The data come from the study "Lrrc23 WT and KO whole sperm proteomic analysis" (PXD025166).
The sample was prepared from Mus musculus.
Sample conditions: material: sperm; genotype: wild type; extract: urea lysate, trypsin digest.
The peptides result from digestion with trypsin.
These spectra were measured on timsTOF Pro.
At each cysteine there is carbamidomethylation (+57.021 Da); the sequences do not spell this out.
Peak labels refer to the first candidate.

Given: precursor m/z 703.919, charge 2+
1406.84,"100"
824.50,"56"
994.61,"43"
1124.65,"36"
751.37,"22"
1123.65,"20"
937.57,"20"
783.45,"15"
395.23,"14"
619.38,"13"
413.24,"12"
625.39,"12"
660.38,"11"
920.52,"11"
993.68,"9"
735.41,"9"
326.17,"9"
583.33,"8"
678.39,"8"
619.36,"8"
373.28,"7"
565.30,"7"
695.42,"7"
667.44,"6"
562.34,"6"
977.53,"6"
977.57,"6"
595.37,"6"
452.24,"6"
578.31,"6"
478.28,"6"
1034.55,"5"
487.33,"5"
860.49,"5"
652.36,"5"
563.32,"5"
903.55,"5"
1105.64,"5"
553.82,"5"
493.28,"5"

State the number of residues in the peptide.
A total of 13 residues.

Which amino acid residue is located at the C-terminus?
Lysine (K)

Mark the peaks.
373.28 y3, 395.23 b4-H2O, 413.24 b4, 478.28 LHNI internal, 487.33 y4, 553.82 y10-NH3²⁺, 652.36 b7-H2O, 695.42 p-NH3²⁺, 783.45 b8, 824.50 y7, 920.52 b9, 937.57 y8, 977.57 y9-NH3, 994.61 y9, 1034.55 b10, 1105.64 y10-H2O, 1123.65 y10, 1406.84 p

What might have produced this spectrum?
#1 LGIEGLSLHNILK: 99%

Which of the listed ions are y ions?
y3, y4, y7, y8, y9 and y10.

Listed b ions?
b4, b8, b9 and b10.

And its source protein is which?
UDP-glucose:glycoprotein glucosyltransferase 1 (Uggt1, Q6P5E4), residues 427 to 439.

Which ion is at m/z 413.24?
For m/z 413.24, the assignment is b4: the first 4 residues (LGIE), charge 1+.